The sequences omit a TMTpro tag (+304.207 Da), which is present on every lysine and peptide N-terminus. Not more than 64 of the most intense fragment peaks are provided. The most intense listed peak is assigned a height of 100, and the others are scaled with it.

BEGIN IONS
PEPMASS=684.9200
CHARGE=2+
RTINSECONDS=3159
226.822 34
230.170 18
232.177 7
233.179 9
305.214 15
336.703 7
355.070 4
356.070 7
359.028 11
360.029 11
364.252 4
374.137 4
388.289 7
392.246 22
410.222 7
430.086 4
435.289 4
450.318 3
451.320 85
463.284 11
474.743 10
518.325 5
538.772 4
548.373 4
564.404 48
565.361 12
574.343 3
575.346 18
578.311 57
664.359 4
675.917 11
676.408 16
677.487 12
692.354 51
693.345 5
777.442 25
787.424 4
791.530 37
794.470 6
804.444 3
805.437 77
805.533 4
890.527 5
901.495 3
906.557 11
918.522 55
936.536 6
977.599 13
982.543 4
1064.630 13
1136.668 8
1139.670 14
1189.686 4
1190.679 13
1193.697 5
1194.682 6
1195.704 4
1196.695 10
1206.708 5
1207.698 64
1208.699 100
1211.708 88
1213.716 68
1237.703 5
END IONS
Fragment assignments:
m/z 451.32: y1
m/z 564.40: y2
m/z 677.49: y3
m/z 791.53: y4
m/z 906.56: y5
m/z 977.60: y6
m/z 392.25: b1
m/z 463.28: b2
m/z 578.31: b3
m/z 692.35: b4
m/z 805.44: b5
m/z 918.52: b6
m/z 787.42: b5-H2O
m/z 901.50: b6-NH3
m/z 364.25: a1
m/z 435.29: a2
m/z 664.36: a4
m/z 777.44: a5
m/z 890.53: a6
m/z 675.92: precursor-H2O^2
m/z 676.41: precursor-NH3^2
m/z 305.21: cleaved tag
Rank 1: SADNIIK 99%
Modifications: only the fixed ones
Elemental formula: C48[13C]14H107N11[15N]4O18
Theoretical neutral mass: 1367.8270 Da
Mass error: -1.1 ppm
Share of listed intensity explained: 48%
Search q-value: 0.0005
Taxon: Bdellovibrio bacteriovorus

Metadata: Source organism: Bdellovibrio bacteriovorus HD100. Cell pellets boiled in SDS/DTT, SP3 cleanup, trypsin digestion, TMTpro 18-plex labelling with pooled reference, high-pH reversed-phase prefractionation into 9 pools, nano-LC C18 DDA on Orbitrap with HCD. Recorded for this sample: strain: HD100 and K-12 MG1655; material: cell pellet; genotype: wild type; medium: Ca/HEPES buffer. enzyme=trypsin. Analysis was carried out on Orbitrap Fusion Lumos.